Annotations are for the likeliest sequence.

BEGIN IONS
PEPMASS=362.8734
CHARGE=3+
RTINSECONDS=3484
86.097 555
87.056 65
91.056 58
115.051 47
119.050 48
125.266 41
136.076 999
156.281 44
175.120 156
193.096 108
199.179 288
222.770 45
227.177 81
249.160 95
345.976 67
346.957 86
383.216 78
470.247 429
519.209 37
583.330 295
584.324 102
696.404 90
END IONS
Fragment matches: imm L/I (86.10), a2 (87.06), b2 (115.05), imm Y (136.08), y1 (175.12), internal-IL-28 (199.18), internal-IL (227.18), y3 (383.22), y4 (470.25), y5 (583.33), y6 (696.40)
Rank 1: GGYILLSAHR
Confidence: 99%
Modified residues: none; Elemental formula: C49H79N15O13; Calculated mass: 1085.5982 Da; Error: +0.2 ppm; Matched intensity: 81%; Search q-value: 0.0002; Species: Streptococcus pneumoniae; Neutral mass: 1085.598 Da

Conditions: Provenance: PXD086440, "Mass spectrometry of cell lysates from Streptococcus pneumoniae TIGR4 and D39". Species in the dataset: Streptococcus pneumoniae TIGR4 and Streptococcus pneumoniae D39. Recorded for this sample: strain: TIGR4; genotype: wild type; material: cell lysate; extract: size-exclusion fractions 4-5, >10 kDa, SDS-PAGE band. Enzymatic digestion was performed using trypsin. Spectra from Q Exactive HF.